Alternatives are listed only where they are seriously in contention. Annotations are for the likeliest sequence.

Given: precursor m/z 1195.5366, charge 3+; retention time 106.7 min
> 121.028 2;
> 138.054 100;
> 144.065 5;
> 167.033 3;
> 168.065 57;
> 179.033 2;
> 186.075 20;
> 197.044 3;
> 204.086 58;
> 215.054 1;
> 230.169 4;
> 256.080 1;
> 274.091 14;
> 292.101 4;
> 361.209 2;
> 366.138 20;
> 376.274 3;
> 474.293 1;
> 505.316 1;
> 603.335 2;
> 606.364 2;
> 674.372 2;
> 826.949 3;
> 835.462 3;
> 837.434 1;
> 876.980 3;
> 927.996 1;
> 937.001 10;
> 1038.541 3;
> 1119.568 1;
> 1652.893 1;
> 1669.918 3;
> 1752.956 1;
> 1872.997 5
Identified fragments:
138.054 → HexNAc fragment
144.065 → HexNAc fragment
168.065 → HexNAc-2H2O
186.075 → HexNAc-H2O
204.086 → HexNAc
230.169 → tag ion
274.091 → NeuAc-H2O
292.101 → NeuAc
361.209 → b1
366.138 → HexHexNAc
376.274 → y1
474.293 → b2
505.316 → y2
603.335 → b3
606.364 → y3
674.372 → b4
835.462 → Y0++
837.434 → b5
937.001 → Y1++
1038.541 → Y2++
1119.568 → Y3++
1669.918 → Y0
1872.997 → Y1
Best candidate: [+229.1629]-MLEAYN[+1913.6770]LTEK[+229.1629] picked at isotope +1 (0.90)
Calculated mass: 3582.5933 Da
Explained intensity: 94%
Cleavages seen: 8 of 9
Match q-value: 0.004
Protein: Collagen alpha-1(XII) chain (Col12a1, Q60847)
Protein positions: 2525-2534
Taxon: Mus musculus
Residues the ladder does not order: N6-L7

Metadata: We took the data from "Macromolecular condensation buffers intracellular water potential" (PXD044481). The biological material was derived from Mus musculus. Lysis in urea, Lys-C/trypsin digestion, TMT10plex labelling, pooled, basic pH reverse-phase fractionation into 18 fractions, nanoLC-MS/MS on Q Exactive Plus, data-dependent acquisition. Experimental condition: material: primary lung fibroblasts; tmt channels: control, hypoosmotic, hyperosmotic, low temperature, high temperature (duplicates) mixed in one run. Protein digestion was performed with trypsin. Tandem mass spectra were obtained by HCD.